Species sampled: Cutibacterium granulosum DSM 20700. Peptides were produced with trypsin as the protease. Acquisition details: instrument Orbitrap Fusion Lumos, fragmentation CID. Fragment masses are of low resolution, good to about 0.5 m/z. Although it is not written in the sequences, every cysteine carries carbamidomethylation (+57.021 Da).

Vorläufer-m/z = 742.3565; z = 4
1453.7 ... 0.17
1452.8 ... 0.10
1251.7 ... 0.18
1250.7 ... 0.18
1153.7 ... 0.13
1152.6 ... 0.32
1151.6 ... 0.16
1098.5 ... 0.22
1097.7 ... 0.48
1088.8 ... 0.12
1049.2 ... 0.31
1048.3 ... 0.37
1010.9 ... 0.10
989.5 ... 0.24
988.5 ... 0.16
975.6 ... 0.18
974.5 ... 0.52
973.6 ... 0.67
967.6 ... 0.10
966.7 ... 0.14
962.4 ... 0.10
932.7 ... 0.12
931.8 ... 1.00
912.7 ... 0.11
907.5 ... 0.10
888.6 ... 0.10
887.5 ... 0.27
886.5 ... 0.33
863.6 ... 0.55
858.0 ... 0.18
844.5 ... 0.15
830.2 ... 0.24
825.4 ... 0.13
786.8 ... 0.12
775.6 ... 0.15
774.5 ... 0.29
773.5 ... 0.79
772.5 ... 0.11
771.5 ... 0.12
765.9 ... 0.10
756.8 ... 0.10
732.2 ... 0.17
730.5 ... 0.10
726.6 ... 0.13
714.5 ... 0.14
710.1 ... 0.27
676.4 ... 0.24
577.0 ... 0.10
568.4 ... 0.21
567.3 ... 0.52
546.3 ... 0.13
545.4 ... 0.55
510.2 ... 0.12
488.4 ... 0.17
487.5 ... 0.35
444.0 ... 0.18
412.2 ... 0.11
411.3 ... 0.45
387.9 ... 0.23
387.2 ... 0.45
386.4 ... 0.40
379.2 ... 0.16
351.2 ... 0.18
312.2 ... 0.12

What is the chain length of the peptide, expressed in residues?
28 amino acid residues.

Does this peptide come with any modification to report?
None to report.

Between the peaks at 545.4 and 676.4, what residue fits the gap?
A difference of 131.0 is observed; it matches methionine (M), residue mass 131.0.

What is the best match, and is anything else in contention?
SSGFTMYSVSGHVAHPGQYEAPMGVTLR - secure

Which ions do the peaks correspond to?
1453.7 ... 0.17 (?)
1452.8 ... 0.10 (?)
1251.7 ... 0.18 (?)
1250.7 ... 0.18 (?)
1153.7 ... 0.13 (?)
1152.6 ... 0.32 (?)
1151.6 ... 0.16 (?)
1098.5 ... 0.22 (?)
1097.7 ... 0.48 (b21(2+))
1088.8 ... 0.12 (?)
1049.2 ... 0.31 (?)
1048.3 ... 0.37 (?)
1010.9 ... 0.10 (?)
989.5 ... 0.24 (?)
988.5 ... 0.16 (b19-H2O(2+))
975.6 ... 0.18 (?)
974.5 ... 0.52 (y9 isotope)
973.6 ... 0.67 (y9)
967.6 ... 0.10 (?)
966.7 ... 0.14 (?)
962.4 ... 0.10 (?)
932.7 ... 0.12 (?)
931.8 ... 1.00 (?)
912.7 ... 0.11 (y25(3+))
907.5 ... 0.10 (?)
888.6 ... 0.10 (?)
887.5 ... 0.27 (?)
886.5 ... 0.33 (?)
863.6 ... 0.55 (y16(2+))
858.0 ... 0.18 (?)
844.5 ... 0.15 (y8)
830.2 ... 0.24 (?)
825.4 ... 0.13 (?)
786.8 ... 0.12 (?)
775.6 ... 0.15 (?)
774.5 ... 0.29 (y7 isotope)
773.5 ... 0.79 (y7)
772.5 ... 0.11 (?)
771.5 ... 0.12 (?)
765.9 ... 0.10 (b15-H2O(2+))
756.8 ... 0.10 (?)
732.2 ... 0.17 (?)
730.5 ... 0.10 (?)
726.6 ... 0.13 (?)
714.5 ... 0.14 (?)
710.1 ... 0.27 (y13(2+))
676.4 ... 0.24 (y6)
577.0 ... 0.10 (?)
568.4 ... 0.21 (?)
567.3 ... 0.52 (?)
546.3 ... 0.13 (y5 isotope)
545.4 ... 0.55 (y5)
510.2 ... 0.12 (?)
488.4 ... 0.17 (y4)
487.5 ... 0.35 (y9(2+))
444.0 ... 0.18 (?)
412.2 ... 0.11 (?)
411.3 ... 0.45 (?)
387.9 ... 0.23 (?)
387.2 ... 0.45 (y7(2+))
386.4 ... 0.40 (?)
379.2 ... 0.16 (b4)
351.2 ... 0.18 (a4)
312.2 ... 0.12 (?)